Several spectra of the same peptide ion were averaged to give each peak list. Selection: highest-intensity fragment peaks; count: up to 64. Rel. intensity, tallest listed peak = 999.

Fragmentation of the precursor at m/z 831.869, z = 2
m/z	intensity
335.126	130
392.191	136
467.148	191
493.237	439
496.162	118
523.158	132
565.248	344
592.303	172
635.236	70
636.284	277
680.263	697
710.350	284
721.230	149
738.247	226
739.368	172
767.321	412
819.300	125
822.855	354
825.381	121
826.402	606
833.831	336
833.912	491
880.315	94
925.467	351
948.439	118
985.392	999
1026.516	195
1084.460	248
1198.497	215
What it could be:
* YN[+0.9840]DENTVSFVTMNK	0.98
Matched intensity: 37%
Explained peaks:
- 392.191: y3
- 493.237: y4
- 523.158: b4
- 592.303: y5
- 721.230: b6-17
- 738.247: b6
- 739.368: y6
- 819.300: b7-18
- 822.855: parent-18^2
- 826.402: y7
- 925.467: y8
- 1026.516: y9

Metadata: The sample comes from Zea mays. The peptide ions were fragmented by CID.